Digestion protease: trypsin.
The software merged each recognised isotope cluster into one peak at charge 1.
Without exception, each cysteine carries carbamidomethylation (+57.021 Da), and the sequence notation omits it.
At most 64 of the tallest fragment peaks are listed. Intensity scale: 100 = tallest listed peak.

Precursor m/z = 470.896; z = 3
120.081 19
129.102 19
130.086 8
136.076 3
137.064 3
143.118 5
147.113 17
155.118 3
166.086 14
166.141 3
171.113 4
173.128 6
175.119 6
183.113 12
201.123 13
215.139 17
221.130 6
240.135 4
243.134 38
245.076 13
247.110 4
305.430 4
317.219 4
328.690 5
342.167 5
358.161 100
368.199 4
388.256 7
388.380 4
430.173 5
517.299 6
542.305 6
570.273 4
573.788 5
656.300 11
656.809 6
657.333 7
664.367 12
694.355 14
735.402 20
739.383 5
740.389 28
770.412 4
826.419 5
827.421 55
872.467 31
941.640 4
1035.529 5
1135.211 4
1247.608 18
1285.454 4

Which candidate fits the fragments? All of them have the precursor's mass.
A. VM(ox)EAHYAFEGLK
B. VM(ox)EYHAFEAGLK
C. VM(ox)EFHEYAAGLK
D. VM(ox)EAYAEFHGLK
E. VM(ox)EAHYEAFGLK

Choice B (VM(ox)EYHAFEAGLK). Count of matched b and y ions: 7 for A, 10 for B, 6 for C, 5 for D and 7 for E.

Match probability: 0.99
Peaks accounted for: 120.081 (immonium F); 129.102 (y1-H2O); 130.086 (y1-NH3); 136.076 (immonium Y); 147.113 (y1); 183.113 (b2-CH4SO); 247.110 (b2); 317.219 (y3); 388.256 (y4); 430.173 (int. EYH); 517.299 (y5); 573.788 (y10-H2O 2+); 656.300 (y11 2+); 664.367 (y6); 735.402 (y7); 872.467 (y8); 1035.529 (y9); 1247.608 (y11-CH4SO)